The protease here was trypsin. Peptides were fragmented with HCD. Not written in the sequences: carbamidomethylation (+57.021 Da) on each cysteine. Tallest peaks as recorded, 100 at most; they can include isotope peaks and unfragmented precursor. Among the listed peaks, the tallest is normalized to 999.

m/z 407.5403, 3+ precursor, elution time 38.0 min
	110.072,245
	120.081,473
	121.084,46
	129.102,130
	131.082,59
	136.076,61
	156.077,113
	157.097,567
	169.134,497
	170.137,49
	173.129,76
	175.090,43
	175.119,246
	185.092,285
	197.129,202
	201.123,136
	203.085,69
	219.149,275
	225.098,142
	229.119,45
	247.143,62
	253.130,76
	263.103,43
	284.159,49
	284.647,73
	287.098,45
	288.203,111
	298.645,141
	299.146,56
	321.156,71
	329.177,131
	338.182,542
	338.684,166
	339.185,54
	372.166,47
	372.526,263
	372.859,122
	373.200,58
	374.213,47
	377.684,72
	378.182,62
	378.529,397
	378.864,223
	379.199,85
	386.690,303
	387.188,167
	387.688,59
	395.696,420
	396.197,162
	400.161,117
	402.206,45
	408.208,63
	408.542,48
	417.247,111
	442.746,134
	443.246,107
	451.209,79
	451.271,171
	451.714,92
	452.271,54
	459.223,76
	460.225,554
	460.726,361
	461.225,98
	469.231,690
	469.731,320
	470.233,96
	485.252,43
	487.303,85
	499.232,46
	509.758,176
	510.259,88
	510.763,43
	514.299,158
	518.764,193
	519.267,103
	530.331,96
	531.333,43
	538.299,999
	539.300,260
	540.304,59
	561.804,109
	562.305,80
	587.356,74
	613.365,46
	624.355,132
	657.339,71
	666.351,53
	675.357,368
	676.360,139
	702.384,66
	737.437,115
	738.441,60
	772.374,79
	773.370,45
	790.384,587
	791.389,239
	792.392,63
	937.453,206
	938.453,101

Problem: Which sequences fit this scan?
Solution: SPVFN(+0.98)HSLYR [almost certain, 99%]

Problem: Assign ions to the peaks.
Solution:
538.30,y4
469.23,y7^2
790.38,y6
157.10,a2
460.23,y7-18^2
338.18,y2
169.13,int. PV-28
120.08,immonium F
395.70,y6^2
378.53,y9^3
675.36,y5
460.73,y7-18^2 isotope
469.73,y7^2 isotope
386.69,y6-18^2
185.09,b2
219.15,int. VF-28
539.30,y4 isotope
175.12,y1
110.07,immonium H
791.39,y6 isotope
378.86,y9^3 isotope
937.45,y7
197.13,int. PV
518.76,y8^2
509.76,y8-18^2
451.27,y3
387.19,y6-18^2 isotope
396.20,y6^2 isotope
225.10,int. HS
676.36,y5 isotope
201.12,int. SL
329.18,y5-18^2
400.16,int. FN(+0.98)H
519.27,y8^2 isotope
938.45,y7 isotope
461.23,y7-18^2 2nd isotope
470.23,y7^2 2nd isotope
510.26,y8-18^2 isotope
379.20,y9^3 2nd isotope
772.37,y6-18
173.13,int. SL-28
459.22,int. PVFN(+0.98)
321.16,y2-17
792.39,y6 2nd isotope
247.14,int. VF
136.08,immonium Y
387.69,y6-18^2 2nd isotope
540.30,y4 2nd isotope
452.27,y3 isotope
339.19,y2 isotope
284.16,b3
170.14,int. PV-28 isotope
121.08,immonium F isotope
499.23,int. VFN(+0.98)H
263.10,int. FN(+0.98)
510.76,y8-18^2 2nd isotope